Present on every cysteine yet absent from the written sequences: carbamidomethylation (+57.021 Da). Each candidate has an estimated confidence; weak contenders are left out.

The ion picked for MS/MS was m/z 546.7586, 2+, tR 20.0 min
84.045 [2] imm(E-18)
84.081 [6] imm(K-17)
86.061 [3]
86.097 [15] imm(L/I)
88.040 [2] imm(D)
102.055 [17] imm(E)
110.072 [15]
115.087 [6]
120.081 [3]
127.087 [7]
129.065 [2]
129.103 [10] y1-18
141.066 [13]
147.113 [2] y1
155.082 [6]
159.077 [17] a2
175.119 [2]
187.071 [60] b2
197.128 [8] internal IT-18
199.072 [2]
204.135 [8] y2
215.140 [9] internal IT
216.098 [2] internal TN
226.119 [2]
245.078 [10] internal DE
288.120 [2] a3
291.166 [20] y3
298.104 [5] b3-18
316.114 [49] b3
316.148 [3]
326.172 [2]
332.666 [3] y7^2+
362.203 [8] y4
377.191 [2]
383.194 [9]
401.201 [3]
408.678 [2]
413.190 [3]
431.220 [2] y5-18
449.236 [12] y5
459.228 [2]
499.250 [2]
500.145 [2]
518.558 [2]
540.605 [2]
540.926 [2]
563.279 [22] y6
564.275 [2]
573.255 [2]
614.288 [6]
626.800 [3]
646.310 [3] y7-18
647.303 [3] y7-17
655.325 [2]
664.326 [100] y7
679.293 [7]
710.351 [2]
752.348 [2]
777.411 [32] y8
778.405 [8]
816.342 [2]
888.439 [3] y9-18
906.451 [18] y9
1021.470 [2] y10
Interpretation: ADEITNSASGK
ID confidence: 90%
Modified residues: none
Calculated monoisotopic mass: 1091.5095 Da
Bond coverage: 10 of 10
Protein match: Myosin-10 (MYH10, P35580)
Position in protein: 1714-1724
Protein's organism: Homo sapiens
Measured neutral mass: 1091.503 Da
Residues whose order the peaks leave open: none

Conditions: The sample originates from Homo sapiens. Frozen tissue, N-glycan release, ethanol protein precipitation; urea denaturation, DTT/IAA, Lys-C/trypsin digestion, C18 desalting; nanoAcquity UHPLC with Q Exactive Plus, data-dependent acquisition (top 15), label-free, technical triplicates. Sample details: material: lung tissue; clinical group: adjacent non-malignant lung tissue; method: nanoLC-MS/MS, Q Exactive Plus, data-dependent, label-free. Fragmentation method: HCD.